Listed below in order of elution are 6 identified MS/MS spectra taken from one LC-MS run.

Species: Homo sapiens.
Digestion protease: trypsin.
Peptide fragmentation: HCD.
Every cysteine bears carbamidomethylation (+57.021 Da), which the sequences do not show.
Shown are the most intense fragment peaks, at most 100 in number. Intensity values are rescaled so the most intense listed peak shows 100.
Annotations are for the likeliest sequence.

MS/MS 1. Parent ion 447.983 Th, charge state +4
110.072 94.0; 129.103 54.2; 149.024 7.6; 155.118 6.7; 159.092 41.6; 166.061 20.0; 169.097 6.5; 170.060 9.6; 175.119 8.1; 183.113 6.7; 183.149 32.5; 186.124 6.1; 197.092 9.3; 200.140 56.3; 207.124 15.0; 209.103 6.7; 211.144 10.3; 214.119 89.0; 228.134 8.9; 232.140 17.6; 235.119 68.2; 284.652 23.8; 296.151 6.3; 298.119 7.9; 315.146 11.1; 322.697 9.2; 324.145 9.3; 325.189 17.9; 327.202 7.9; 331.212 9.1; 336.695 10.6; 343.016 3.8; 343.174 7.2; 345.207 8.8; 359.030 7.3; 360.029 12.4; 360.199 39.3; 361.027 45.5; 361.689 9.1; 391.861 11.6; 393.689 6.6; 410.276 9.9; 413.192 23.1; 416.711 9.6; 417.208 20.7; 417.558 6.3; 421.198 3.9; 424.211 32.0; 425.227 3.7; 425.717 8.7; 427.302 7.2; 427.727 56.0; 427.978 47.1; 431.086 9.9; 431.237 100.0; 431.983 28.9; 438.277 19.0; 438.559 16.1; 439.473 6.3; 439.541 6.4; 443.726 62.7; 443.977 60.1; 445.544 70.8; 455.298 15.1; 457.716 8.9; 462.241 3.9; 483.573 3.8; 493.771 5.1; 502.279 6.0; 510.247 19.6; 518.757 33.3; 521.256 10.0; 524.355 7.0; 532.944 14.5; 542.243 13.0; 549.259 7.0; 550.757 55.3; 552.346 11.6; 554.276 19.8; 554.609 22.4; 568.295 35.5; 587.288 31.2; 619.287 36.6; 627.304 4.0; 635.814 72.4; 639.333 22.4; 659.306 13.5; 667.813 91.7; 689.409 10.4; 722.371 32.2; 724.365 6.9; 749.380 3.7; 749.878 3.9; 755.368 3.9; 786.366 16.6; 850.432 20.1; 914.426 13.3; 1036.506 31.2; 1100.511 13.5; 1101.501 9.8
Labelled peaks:
m/z 175.119: y1 +R
m/z 232.140: y2 +G
m/z 360.199: y3 +Q
m/z 431.237: y4 +A
m/z 568.295: y5 +H
m/z 284.652: y5(2+)
m/z 639.333: y6 +A
m/z 786.366: y7 +M(ox)
m/z 393.689: y7(2+)
m/z 914.426: y8 +Q
m/z 457.716: y8(2+)
m/z 1100.511: y9 +W
m/z 550.757: y9(2+)
m/z 619.287: y10(2+) +H
m/z 413.192: y10(3+)
m/z 667.813: y11(2+) +P
m/z 445.544: y11(3+)
m/z 521.256: y13(3+) +NI
m/z 554.276: y14(3+) +V
m/z 455.298: b4
m/z 552.346: b5 +P
m/z 689.409: b6 +H
m/z 345.207: b6(2+)
m/z 502.279: b8(2+) +WQ
m/z 343.174: y3-17
m/z 722.371: y7-64
m/z 361.689: y7-64(2+)
m/z 850.432: y8-64
m/z 425.717: y8-64(2+)
m/z 1036.506: y9-64
m/z 518.757: y9-64(2+)
m/z 542.243: y9-17(2+)
m/z 587.288: y10-64(2+)
m/z 635.814: y11-64(2+)
m/z 659.306: y11-17(2+)
m/z 211.144: b2-17
m/z 325.189: b3-17
m/z 336.695: b6-17(2+)
m/z 427.302: a4
m/z 524.355: a5
m/z 431.983: precursor-64(4+)
m/z 443.726: precursor-17(4+)
m/z 186.124: int VN-28
m/z 200.140: int NI-28
m/z 207.124: int PH-28
m/z 209.103: int AH
m/z 214.119: int VN
m/z 228.134: int NI
m/z 235.119: int PH
m/z 296.151: int HW-28
m/z 315.146: int WQ
m/z 324.145: int HW
m/z 327.202: int VNI
m/z 421.198: int PHW
m/z 549.259: int PHWQ
m/z 110.072: imm. H
m/z 159.092: imm. W
m/z 443.977: precursor-17(4+) M+1
m/z 554.609: y14(3+) M+1
Sequence: KVNIPHWQM(ox)AHAQGR 0.99
Formula: C78H121N27O20S | Monoisotopic mass: 1787.9002 Da | Order not fixed by the main ion series: N3-I4

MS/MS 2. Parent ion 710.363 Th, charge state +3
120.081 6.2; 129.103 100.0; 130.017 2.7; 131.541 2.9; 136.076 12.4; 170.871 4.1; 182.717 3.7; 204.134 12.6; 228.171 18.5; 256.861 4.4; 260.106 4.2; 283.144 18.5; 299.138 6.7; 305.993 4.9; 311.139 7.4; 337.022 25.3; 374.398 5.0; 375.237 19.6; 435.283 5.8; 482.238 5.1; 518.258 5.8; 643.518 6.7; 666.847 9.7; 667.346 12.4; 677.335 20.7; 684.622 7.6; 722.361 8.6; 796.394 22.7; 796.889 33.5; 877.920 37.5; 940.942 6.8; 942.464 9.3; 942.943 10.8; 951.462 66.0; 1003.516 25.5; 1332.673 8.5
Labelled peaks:
m/z 204.134: y2 +GK
m/z 518.258: y5 +GQE
m/z 1003.516: y9
m/z 1332.673: y12 +TEV
m/z 666.847: y12(2+)
m/z 796.394: y14(2+) +MQ
m/z 877.920: y15(2+) +Y
m/z 951.462: y16(2+) +F
m/z 677.335: y17(3+) +K
m/z 228.171: b2 +VK
m/z 375.237: b3 +F
m/z 129.103: y1-18
m/z 722.361: y13-17(2+)
m/z 942.464: y16-18(2+)
m/z 942.943: y16-17(2+)
m/z 260.106: int MQ
m/z 283.144: int FY-28
m/z 311.139: int FY
m/z 120.081: imm. F
m/z 136.076: imm. Y
m/z 667.346: y12(2+) M+1
m/z 796.889: y14(2+) M+1
Sequence: VKFYMQTEVSELRGQEGK 0.90
Formula: C93H149N25O30S | Monoisotopic mass: 2128.0623 Da | Order not fixed by the main ion series: M5-Q6, T7-V9, S10-R13, G14-E16, G17-K18

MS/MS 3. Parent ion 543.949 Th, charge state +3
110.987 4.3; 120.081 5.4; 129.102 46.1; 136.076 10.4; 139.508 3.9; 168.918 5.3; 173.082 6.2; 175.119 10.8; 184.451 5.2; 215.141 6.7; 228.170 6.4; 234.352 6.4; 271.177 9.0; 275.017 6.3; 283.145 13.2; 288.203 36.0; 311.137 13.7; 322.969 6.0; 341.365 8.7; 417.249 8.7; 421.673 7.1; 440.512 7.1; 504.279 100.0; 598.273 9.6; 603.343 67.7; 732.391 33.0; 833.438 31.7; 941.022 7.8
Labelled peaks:
m/z 175.119: y1 +R
m/z 288.203: y2 +L
m/z 417.249: y3 +E
m/z 504.279: y4 +S
m/z 603.343: y5 +V
m/z 732.391: y6 +E
m/z 833.438: y7 +T
m/z 228.170: b2 +VK
m/z 271.177: y2-17
m/z 283.145: int FY-28
m/z 311.137: int FY
m/z 120.081: imm. F
m/z 136.076: imm. Y
Sequence: VKFYMQTEVSELR 0.98
Formula: C73H116N18O22S | Monoisotopic mass: 1628.8232 Da | Order not fixed by the main ion series: V1-K2, F3-Q6

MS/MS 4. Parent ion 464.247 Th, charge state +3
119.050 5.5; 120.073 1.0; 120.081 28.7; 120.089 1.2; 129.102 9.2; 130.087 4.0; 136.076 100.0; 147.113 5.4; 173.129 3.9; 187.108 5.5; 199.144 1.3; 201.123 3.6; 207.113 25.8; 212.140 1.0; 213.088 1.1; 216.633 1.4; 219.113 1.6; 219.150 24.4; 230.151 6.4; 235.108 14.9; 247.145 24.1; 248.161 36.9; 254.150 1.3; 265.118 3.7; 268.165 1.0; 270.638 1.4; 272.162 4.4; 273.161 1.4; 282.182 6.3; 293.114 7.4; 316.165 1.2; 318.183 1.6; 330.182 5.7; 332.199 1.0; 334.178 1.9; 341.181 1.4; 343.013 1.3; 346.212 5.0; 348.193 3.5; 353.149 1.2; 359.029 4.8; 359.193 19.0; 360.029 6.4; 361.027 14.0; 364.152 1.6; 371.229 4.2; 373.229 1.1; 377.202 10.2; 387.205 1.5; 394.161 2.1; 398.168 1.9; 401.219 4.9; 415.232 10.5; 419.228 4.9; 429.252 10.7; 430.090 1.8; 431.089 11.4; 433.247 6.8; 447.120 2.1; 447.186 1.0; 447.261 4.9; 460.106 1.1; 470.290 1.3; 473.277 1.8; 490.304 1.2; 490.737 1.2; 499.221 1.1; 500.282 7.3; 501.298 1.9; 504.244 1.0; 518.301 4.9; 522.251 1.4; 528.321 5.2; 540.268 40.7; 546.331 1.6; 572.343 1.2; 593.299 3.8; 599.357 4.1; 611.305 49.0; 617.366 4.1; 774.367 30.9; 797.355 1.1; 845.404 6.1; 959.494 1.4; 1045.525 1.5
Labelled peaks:
m/z 147.113: y1 +K
m/z 248.161: y2 +T
m/z 377.202: y3 +E
m/z 540.268: y4 +Y
m/z 270.638: y4(2+)
m/z 611.305: y5 +A
m/z 774.367: y6 +Y
m/z 845.404: y7 +A
m/z 1045.525: y9 +SL
m/z 247.145: b2 +FV
m/z 346.212: b3 +V
m/z 433.247: b4 +S
m/z 546.331: b5 +L
m/z 617.366: b6 +A
m/z 129.102: y1-18
m/z 130.087: y1-17
m/z 230.151: y2-18
m/z 359.193: y3-18
m/z 522.251: y4-18
m/z 593.299: y5-18
m/z 415.232: b4-18
m/z 528.321: b5-18
m/z 599.357: b6-18
m/z 219.150: a2
m/z 173.129: int SL-28
m/z 187.108: int VS
m/z 199.144: int VV
m/z 201.123: int SL
m/z 207.113: int AY-28
m/z 235.108: int AY
m/z 254.150: int SLA-18
m/z 265.118: int YE-28
m/z 272.162: int SLA
m/z 293.114: int YE
m/z 348.193: int LAY
m/z 364.152: int AYE
m/z 371.229: int VSLA
m/z 394.161: int YET
m/z 419.228: int LAYA
m/z 120.081: imm. F
m/z 136.076: imm. Y
Sequence: FVVSLAYAYETK 0.99
Formula: C67H99N13O19 | Monoisotopic mass: 1389.7180 Da | Order not fixed by the main ion series: F1-V2

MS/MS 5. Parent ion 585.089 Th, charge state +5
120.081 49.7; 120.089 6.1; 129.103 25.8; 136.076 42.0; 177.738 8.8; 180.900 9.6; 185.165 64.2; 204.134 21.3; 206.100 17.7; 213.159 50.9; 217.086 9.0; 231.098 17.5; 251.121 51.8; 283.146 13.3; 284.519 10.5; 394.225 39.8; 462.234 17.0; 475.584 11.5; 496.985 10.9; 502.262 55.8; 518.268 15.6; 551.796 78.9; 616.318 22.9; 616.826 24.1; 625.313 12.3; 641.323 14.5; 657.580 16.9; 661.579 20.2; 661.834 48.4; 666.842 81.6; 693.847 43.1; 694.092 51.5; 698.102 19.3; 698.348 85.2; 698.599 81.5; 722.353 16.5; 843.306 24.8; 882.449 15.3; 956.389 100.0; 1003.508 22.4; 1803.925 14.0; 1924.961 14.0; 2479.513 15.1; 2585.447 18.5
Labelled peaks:
m/z 204.134: y2 +GK
m/z 394.225: y7(2+)
m/z 1003.508: y9 +SE
m/z 502.262: y9(2+)
m/z 551.796: y10(2+) +V
m/z 616.318: y11(2+) +E
m/z 666.842: y12(2+) +T
m/z 129.103: y1-18
m/z 722.353: y13-17(2+)
m/z 251.121: a2
m/z 120.081: imm. F
m/z 136.076: imm. Y
Sequence: MFENNRVKFYMQTEVSELRGQEGK via the M+1 peak 0.90
Formula: C126H198N36O40S2 | Monoisotopic mass: 2919.4007 Da | Order not fixed by the main ion series: M1-Q12, S16-E17, L18-E22, G23-K24

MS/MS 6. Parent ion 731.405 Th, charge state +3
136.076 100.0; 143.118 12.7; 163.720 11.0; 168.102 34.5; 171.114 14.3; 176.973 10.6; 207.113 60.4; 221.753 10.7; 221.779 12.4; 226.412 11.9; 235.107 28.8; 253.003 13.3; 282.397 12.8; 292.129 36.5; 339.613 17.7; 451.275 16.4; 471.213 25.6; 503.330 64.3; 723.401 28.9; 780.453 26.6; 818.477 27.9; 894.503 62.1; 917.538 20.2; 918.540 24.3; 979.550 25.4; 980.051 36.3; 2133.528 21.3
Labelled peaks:
m/z 503.330: y4
m/z 818.477: y7 +TVD
m/z 917.538: y8 +V
m/z 723.401: y13(2+)
m/z 235.107: b2 +AY
m/z 292.129: b3 +G
m/z 207.113: a2
m/z 143.118: int GI-28
m/z 171.114: int GI
m/z 136.076: imm. Y
m/z 918.540: y8 M+1
Sequence: AYGIEVLTEAQVVTVDVRTK via the M+1 peak 0.90
Formula: C97H163N25O32 | Monoisotopic mass: 2190.1896 Da | Order not fixed by the main ion series: A1-Y2, I4-L7, T8-V12, T14-D16, V17-K20